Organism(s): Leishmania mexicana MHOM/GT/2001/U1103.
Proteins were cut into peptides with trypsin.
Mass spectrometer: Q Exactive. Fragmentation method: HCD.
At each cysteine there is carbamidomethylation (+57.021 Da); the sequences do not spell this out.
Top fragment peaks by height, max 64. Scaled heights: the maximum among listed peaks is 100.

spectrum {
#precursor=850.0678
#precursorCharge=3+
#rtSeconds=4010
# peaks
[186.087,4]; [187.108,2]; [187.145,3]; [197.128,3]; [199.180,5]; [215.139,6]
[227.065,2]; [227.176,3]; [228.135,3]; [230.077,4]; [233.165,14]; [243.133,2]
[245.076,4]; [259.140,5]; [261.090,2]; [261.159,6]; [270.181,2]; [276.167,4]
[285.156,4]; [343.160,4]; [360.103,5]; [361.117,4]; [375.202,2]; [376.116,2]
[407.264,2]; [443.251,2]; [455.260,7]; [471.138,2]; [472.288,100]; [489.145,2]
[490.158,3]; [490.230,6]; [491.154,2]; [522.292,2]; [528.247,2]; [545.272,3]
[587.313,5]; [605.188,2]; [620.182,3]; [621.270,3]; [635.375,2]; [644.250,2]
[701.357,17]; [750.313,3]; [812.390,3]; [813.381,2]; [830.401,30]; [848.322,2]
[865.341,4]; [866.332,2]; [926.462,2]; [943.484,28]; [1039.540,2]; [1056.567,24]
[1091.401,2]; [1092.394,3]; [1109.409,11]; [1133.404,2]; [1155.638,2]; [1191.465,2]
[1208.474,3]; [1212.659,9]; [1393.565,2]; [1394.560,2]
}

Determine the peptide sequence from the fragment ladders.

The precursor is at m/z 850.0678, its charge is 3+, and its neutral mass is 2547.182 Da.

We read the y series from the C-terminus, starting from water plus a proton (19.018):
y2 276.167: +257.149 = maybe E + K, or R + T; order not shown
y4 472.288: +196.121 = maybe P + V; order not shown
y5 587.313: +115.025 = D
y6 701.357: +114.044 = N
y7 830.401: +129.044 = E
y8 943.484: +113.083 = L/I
y9 1056.567: +113.083 = L/I
y10 1155.638: +99.071 = V
y11 1212.659: +57.021 = G
From: last y ion; to: whole peptide (MH+); difference: 1335.53 = an unassigned stretch

b fragments, read from the N-terminus, starting with one proton (1.007):
b2 261.159: +260.152 = maybe F + L/I; order not shown
b3 375.202: +114.043 = N
b4 490.230: +115.028 = D
b5 621.270: +131.040 = M
b6 750.313: +129.043 = E
b7 865.341: +115.028 = D
b9 1109.409: +244.068 = maybe D + E; order not shown
b10 1208.474: +99.065 = V
b12 1393.565: +185.091 = maybe A + N, or G + Q; order not shown

From b 1208.474, y 1212.659 and the neutral mass: 128.06 = Q

From these steps alone: <260.152>NDMED<244.068>VQGVLLEND<196.121><257.149>. L = Leu or Ile.

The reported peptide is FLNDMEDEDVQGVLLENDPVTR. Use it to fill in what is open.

Gap 260.152 -> FL (260.152)
Gap 244.068 -> ED (244.070)
Gap 196.121 -> PV (196.121)
Gap 257.149 -> TR (257.149)
Calculated mass 2547.180 Da; observed 2547.182 Da.

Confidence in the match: confident
Interpreted peaks:
186.087	internal QG
197.128	internal PV
199.180	internal LL-CO
215.139	internal LE-CO
227.065	internal ED-H2O
227.176	internal LL
228.135	y4-NH3++
230.077	internal ND
233.165	a2
243.133	internal LE
245.076	internal ED
259.140	y2-NH3
261.090	internal ME
261.159	b2
270.181	internal GVL
276.167	y2
285.156	y5-H2O++
343.160	internal LND
360.103	internal DED
361.117	internal NDM
375.202	b3
376.116	internal DME
455.260	y4-NH3
472.288	y4
489.145	internal EDED
490.158	internal NDME
490.230	b4
587.313	y5
621.270	b5
701.357	y6
750.313	b6
812.390	y7-H2O
813.381	y7-NH3
830.401	y7
865.341	b7
926.462	y8-NH3
943.484	y8
1039.540	y9-NH3
1056.567	y9
1091.401	b9-H2O
1109.409	b9
1155.638	y10
1208.474	b10
1212.659	y11
1393.565	b12
1394.560	b12 13C